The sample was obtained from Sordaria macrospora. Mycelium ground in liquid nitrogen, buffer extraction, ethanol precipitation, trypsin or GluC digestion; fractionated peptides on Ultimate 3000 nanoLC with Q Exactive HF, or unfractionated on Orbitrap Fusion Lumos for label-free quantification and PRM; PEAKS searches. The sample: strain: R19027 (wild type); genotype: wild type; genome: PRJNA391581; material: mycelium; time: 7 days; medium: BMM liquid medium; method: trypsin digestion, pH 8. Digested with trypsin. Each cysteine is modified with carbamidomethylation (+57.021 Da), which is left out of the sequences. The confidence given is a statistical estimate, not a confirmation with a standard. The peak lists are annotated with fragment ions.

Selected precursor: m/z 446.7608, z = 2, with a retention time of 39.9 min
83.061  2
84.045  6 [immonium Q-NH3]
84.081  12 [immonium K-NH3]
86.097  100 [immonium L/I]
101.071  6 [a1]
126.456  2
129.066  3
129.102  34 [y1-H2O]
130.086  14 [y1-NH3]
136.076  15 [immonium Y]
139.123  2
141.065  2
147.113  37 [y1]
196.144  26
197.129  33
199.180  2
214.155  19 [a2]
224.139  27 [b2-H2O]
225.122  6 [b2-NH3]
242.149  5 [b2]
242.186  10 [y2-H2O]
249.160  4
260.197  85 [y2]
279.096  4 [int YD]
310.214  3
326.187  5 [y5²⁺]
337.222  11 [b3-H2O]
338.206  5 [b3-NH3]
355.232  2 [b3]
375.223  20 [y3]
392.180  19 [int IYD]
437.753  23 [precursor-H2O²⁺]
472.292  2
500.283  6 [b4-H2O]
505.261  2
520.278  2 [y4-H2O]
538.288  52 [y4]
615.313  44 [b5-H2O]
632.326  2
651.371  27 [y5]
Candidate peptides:
1. QLIYDLK (firm, 99%)
Chemical formula: C42H69N9O12; Calculated monoisotopic mass: 891.5066 Da; Error: +0.5 ppm; Bond coverage: 5 of 6; Protein: Glutamate synthase [NADH] (SMACR_02431, A0A8S8ZNE8); Location: 1066-1072